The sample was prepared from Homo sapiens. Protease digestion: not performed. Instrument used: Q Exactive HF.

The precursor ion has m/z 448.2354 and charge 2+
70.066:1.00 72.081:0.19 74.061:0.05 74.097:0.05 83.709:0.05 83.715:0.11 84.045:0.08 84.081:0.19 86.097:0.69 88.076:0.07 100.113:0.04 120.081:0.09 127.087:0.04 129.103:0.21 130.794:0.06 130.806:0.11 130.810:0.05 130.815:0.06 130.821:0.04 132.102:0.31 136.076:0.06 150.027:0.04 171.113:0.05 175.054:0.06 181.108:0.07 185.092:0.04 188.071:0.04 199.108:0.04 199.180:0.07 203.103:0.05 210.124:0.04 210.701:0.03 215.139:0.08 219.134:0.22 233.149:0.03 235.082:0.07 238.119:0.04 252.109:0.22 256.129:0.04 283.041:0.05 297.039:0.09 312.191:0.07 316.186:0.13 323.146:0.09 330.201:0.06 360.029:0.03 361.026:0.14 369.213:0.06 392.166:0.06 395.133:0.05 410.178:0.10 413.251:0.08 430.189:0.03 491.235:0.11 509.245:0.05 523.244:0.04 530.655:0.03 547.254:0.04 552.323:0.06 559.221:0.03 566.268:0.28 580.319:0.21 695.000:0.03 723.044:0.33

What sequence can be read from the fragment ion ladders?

Precursor neutral mass is 894.456 Da (m/z 448.2354, charge state 2+).

For the y series, read from the C-terminus and start from water plus a proton (19.018):
y1 132.102: +113.084 = L/I
y2 233.149: +101.047 = T
y3 330.201: +97.052 = P
From the end of the y ladder to the whole peptide (MH+): 565.26 = a gap of unknown composition

b-ion ladder, read starting at the N-terminus, from a single proton (1.007):
b2 252.109: +251.102 = possibly H + N
b3 323.146: +71.037 = A
b4 410.178: +87.032 = S
b5 509.245: +99.067 = V
b6 566.268: +57.023 = G
Mass difference, last b ion to MH+ minus H2O: 311.18 = a gap of unknown composition

Together the steps give (251.102 Da)ASVGPTL, with each open stretch written as its mass. I and L are not distinguished.

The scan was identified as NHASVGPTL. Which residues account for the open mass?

251.102 = NH (calculated 251.102)
The peptide's calculated mass is 894.456 Da.

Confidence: confident, 99%
Peak assignments: [(70.066, "imm. P"), (86.097, "imm. L/I"), (132.102, "y1"), (566.268, "b6"), (252.109, "b2"), (72.081, "imm. V"), (491.235, "b5-H2O"), (410.178, "b4"), (323.146, "b3"), (215.139, "y2-H2O"), (235.082, "b2-NH3"), (312.191, "y3-H2O"), (330.201, "y3"), (392.166, "b4-H2O"), (369.213, "y4-H2O"), (171.113, "internal PT-CO"), (509.245, "b5"), (74.061, "imm. T"), (199.108, "internal PT"), (256.129, "internal GPT"), (238.119, "internal GPT-H2O"), (233.149, "y2")]